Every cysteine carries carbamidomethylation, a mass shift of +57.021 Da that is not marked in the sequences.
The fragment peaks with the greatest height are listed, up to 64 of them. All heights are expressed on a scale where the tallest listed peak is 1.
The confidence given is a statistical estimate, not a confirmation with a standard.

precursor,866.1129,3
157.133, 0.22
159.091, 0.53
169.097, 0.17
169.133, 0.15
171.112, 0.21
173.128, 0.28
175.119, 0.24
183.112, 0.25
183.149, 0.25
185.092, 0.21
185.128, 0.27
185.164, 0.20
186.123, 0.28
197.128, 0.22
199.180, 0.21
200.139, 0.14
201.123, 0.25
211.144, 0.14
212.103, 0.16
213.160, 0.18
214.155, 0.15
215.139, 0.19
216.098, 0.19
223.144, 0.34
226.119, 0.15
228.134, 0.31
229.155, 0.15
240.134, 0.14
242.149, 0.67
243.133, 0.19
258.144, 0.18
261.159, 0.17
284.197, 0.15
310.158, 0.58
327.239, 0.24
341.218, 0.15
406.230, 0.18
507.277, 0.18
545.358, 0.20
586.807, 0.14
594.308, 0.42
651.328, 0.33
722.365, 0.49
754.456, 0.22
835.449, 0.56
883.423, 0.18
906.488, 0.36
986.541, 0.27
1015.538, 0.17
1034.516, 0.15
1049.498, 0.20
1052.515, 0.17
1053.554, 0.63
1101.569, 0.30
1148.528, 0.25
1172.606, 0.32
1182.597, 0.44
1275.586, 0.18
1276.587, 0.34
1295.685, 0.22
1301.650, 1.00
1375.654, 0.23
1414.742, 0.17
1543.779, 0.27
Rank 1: ALNVRVTTMDAELEFAIQSTTTGK, 99%
Formula: C111H186N30O39S
Error: -1.7 ppm
Matched intensity: 58%
Bonds covered: 14 of 23
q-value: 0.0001
Source protein: Moesin/ezrin/radixin homolog 1 (Moe, P46150)
Position in protein: 5-28
Organism: Drosophila melanogaster
Order not shown by the fragments: A1-L2, N3-T7, T8-M9, T21-K24
Peak identities:
* 406.230 = y4
* 507.277 = y5
* 594.308 = y6
* 722.365 = y7
* 835.449 = y8
* 906.488 = y9
* 1053.554 = y10
* 1182.597 = y11
* 1295.685 = y12
* 185.128 = b2
* 754.456 = b7
* 986.541 = b9
* 1101.569 = b10
* 1172.606 = b11
* 586.807 = b11²⁺
* 1301.650 = b12
* 651.328 = b12²⁺
* 1414.742 = b13
* 1543.779 = b14
* 186.123 = y2-H2O
* 157.133 = a2
* 173.128 = internal-VT-CO
* 183.112 = internal-VT-H2O
* 200.139 = internal-LN-CO
* 201.123 = internal-VT
* 214.155 = internal-IQ-CO
* 215.139 = internal-EL-CO
* 216.098 = internal-QS
* 228.134 = internal-LN
* 242.149 = internal-IQ
* 243.133 = internal-EL

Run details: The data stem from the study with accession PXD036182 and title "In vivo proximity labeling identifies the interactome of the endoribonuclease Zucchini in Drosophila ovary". Derived from Drosophila melanogaster. Experimental condition: material: ovary; genotype: transgenic Zucchini-TurboID; treatment: bait: Zucchini-TurboID; extract: streptavidin-enriched biotinylated peptides. Proteolysis: trypsin. Instrument: Orbitrap Eclipse, HCD.